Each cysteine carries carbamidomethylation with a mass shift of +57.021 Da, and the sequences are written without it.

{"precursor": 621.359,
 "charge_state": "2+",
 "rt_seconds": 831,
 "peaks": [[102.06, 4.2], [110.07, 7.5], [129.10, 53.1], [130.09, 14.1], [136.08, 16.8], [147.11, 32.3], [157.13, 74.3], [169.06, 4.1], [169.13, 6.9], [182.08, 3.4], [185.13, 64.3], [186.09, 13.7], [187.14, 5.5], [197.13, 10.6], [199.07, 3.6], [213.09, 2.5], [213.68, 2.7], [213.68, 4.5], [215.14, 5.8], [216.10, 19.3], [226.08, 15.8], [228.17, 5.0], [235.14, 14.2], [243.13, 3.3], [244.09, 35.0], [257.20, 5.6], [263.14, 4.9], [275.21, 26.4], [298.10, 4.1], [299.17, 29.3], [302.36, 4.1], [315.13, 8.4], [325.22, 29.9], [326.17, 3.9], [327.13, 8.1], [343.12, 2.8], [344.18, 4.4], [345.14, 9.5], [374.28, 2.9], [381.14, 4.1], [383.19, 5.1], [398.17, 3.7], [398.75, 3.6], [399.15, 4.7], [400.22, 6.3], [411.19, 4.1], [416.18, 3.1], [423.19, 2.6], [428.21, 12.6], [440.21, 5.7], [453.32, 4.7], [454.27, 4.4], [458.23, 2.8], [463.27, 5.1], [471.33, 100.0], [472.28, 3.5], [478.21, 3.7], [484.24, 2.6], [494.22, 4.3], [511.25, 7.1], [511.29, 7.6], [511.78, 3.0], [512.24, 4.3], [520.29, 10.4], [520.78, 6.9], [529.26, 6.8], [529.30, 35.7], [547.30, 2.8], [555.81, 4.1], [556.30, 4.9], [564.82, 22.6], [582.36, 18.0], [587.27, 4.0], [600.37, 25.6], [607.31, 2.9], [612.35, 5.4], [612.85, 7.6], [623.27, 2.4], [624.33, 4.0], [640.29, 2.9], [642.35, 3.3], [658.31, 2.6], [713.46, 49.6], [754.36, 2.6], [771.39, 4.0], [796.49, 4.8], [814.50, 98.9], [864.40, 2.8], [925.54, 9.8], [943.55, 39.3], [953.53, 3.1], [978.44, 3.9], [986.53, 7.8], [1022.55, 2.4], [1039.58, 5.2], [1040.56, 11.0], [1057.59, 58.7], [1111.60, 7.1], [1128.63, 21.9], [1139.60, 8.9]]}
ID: LANETLEPVKK, 99%
Molecular formula: C55H96N14O18
Calculated mass: 1240.7027 Da
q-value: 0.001
Taxon: Legionella pneumophila
Labelled peaks: 147.11: y1 +K, 275.21: y2 +K, 374.28: y3 +V, 471.33: y4 +P, 600.37: y5 +E, 713.46: y6 +L, 814.50: y7 +T, 943.55: y8 +E, 472.28: y8(2+), 1057.59: y9 +N, 529.30: y9(2+), 1128.63: y10 +A, 564.82: y10(2+), 185.13: b2 +LA, 299.17: b3 +N, 428.21: b4 +E, 529.26: b5 +T, 642.35: b6 +L, 771.39: b7 +E, 129.10: y1-H2O, 130.09: y1-NH3, 257.20: y2-H2O, 453.32: y4-H2O, 582.36: y5-H2O, 796.49: y7-H2O, 398.75: y7-H2O(2+), 925.54: y8-H2O, 463.27: y8-H2O(2+), 1039.58: y9-H2O, 1040.56: y9-NH3, 520.29: y9-H2O(2+), 520.78: y9-NH3(2+), 1111.60: y10-NH3, 555.81: y10-H2O(2+), 556.30: y10-NH3(2+), 411.19: b4-NH3, 511.25: b5-H2O, 512.24: b5-NH3, 624.33: b6-H2O, 754.36: b7-NH3, 157.13: a2, 400.22: a4, 612.35: precursor-H2O(2+), 612.85: precursor-NH3(2+), 169.13: int(PV-CO), 186.09: int(AN), 187.14: int(TL-CO), 197.13: int(PV), 215.14: int(TL), 216.10: int(NE-CO), 226.08: int(NE-H2O), 228.17: int(VK), 243.13: int(LE), 244.09: int(NE), 315.13: int(ANE), 325.22: int(PVK), 326.17: int(EPV), 327.13: int(NET-H2O), 344.18: int(ETL), 345.14: int(NET), 416.18: int(ANET), 454.27: int(EPVK), 458.23: int(NETL), 102.06: imm E

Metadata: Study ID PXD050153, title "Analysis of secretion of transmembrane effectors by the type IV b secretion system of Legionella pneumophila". In terms of species, the sample is from Legionella pneumophila. The study asks how transmembrane-domain effectors of Legionella pneumophila are secreted by the type IVb (Dot/Icm) secretion system. Bacterial crude membranes were separated on a sucrose density gradient into 12 fractions, and fractions were analysed by in-gel digestion and LC-MS/MS to profile effector localisation. Some inner membrane samples were urea-extracted before analysis. Digestion of the proteins employed trypsin. Peptides were fragmented with HCD and the spectra were recorded on Q Exactive.